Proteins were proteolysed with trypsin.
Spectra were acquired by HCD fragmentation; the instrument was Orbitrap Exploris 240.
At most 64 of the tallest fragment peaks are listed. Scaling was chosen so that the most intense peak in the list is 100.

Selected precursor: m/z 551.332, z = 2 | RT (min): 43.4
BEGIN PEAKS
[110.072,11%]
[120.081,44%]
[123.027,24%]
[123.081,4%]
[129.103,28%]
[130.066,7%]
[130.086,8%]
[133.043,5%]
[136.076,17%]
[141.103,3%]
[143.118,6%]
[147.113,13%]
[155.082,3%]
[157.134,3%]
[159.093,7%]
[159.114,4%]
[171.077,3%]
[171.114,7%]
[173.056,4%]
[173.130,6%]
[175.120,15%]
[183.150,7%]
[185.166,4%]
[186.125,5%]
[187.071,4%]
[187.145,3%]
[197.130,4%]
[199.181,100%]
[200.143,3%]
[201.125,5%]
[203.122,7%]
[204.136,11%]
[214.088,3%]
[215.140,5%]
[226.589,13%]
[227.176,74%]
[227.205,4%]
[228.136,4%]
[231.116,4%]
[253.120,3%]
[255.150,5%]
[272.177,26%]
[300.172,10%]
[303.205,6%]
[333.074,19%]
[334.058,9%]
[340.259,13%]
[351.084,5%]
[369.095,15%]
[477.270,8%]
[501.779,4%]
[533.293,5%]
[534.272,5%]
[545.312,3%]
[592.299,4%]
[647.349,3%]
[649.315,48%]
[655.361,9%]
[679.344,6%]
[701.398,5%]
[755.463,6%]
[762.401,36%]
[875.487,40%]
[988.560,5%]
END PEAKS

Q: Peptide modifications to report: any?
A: No, none to report.

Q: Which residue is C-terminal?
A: K = lysine.

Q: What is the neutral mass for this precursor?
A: By the relation M = (m/z − 1.00728) × 2, M is 1100.649 Da.

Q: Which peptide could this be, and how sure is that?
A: LLLIGDSSVGK, near certain, 99%

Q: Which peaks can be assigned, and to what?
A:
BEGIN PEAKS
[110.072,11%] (unknown)
[120.081,44%] (unknown)
[123.027,24%] (unknown)
[123.081,4%] (unknown)
[129.103,28%] (y1-18)
[130.066,7%] (unknown)
[130.086,8%] (y1-17)
[133.043,5%] (unknown)
[136.076,17%] (unknown)
[141.103,3%] (unknown)
[143.118,6%] (internal IG-28)
[147.113,13%] (y1)
[155.082,3%] (unknown)
[157.134,3%] (unknown)
[159.093,7%] (unknown)
[159.114,4%] (unknown)
[171.077,3%] (unknown)
[171.114,7%] (internal IG)
[173.056,4%] (internal GD)
[173.130,6%] (unknown)
[175.120,15%] (unknown)
[183.150,7%] (unknown)
[185.166,4%] (unknown)
[186.125,5%] (y2-18)
[187.071,4%] (unknown)
[187.145,3%] (unknown)
[197.130,4%] (unknown)
[199.181,100%] (a2)
[200.143,3%] (unknown)
[201.125,5%] (unknown)
[203.122,7%] (unknown)
[204.136,11%] (y2)
[214.088,3%] (unknown)
[215.140,5%] (unknown)
[226.589,13%] (unknown)
[227.176,74%] (b2)
[227.205,4%] (unknown)
[228.136,4%] (unknown)
[231.116,4%] (unknown)
[253.120,3%] (unknown)
[255.150,5%] (unknown)
[272.177,26%] (unknown)
[300.172,10%] (unknown)
[303.205,6%] (y3)
[333.074,19%] (unknown)
[334.058,9%] (unknown)
[340.259,13%] (b3)
[351.084,5%] (unknown)
[369.095,15%] (unknown)
[477.270,8%] (y5)
[501.779,4%] (unknown)
[533.293,5%] (unknown)
[534.272,5%] (unknown)
[545.312,3%] (unknown)
[592.299,4%] (y6)
[647.349,3%] (unknown)
[649.315,48%] (y7)
[655.361,9%] (unknown)
[679.344,6%] (unknown)
[701.398,5%] (unknown)
[755.463,6%] (unknown)
[762.401,36%] (y8)
[875.487,40%] (y9)
[988.560,5%] (y10)
END PEAKS

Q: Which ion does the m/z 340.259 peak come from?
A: m/z 340.259 corresponds to b3, i.e. the first 3 residues (LLL), charge 1+.

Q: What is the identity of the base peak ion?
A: m/z: 199.181 | Ion: a2 | Description: the first 2 residues (LL), charge 1+, minus CO

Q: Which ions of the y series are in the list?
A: y1, y2, y3, y5, y6, y7, y8, y9 and y10.